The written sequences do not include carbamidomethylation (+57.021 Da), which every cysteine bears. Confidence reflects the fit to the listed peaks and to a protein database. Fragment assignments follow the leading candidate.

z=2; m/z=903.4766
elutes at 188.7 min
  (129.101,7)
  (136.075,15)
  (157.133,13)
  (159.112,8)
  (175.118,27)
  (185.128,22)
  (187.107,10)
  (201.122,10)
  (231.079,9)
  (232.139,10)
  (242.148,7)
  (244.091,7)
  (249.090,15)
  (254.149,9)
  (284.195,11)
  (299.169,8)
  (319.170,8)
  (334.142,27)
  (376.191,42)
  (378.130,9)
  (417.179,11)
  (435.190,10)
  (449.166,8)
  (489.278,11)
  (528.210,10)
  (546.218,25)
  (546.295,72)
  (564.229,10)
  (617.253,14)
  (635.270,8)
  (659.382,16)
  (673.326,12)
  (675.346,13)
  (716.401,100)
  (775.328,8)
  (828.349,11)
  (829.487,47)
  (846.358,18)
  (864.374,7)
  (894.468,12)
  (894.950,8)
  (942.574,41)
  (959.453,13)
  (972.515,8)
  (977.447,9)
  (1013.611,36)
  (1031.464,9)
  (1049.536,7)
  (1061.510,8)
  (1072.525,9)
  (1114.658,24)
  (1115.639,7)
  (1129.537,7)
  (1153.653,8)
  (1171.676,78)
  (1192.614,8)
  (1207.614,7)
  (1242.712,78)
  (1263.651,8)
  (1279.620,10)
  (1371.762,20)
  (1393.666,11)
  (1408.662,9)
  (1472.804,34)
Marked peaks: 157.133 AL-CO internal, 159.112 a2, 175.118 y1, 185.128 AL internal, 187.107 b2, 231.079 M[Oxidation]T-H2O internal, 232.139 y2, 249.090 M[Oxidation]T internal, 284.195 LLG internal, 319.170 y3, 334.142 b3, 376.191 y4, 378.130 M[Oxidation]TE internal, 417.179 b4-H2O, 435.190 b4, 449.166 M[Oxidation]TEA internal, 489.278 y5, 546.218 b5-H2O, 546.295 y6, 564.229 b5, 617.253 b6-H2O, 635.270 b6, 659.382 y7, 716.401 y8, 775.328 b8-H2O, 829.487 y9, 846.358 b9-H2O, 864.374 b9, 894.468 prec-H2O²⁺, 894.950 prec-NH3²⁺, 942.574 y10, 959.453 b10-H2O, 977.447 b10, 1013.611 y11, 1072.525 b11-H2O, 1114.658 y12, 1129.537 b12-H2O, 1153.653 y13-H2O, 1171.676 y13, 1242.712 y14, 1371.762 y15, 1472.804 y16
Candidate: SVM[Oxidation]TEAGTALLGIGIGSGR
P(correct): 99%
Modified residues: oxidation on M3; Elemental formula: C75H132N22O27S; Calculated mass: 1804.9353 Da; Precursor error: +1.9 ppm; Explained intensity: 82%; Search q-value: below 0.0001; Measured neutral mass: 1804.939 Da

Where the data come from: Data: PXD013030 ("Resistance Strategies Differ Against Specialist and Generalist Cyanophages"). The sample: organism: Synechococcus; treatment: cyanophage infection. Proteolysis was carried out with trypsin. Fragmentation: HCD; instrument: Q Exactive.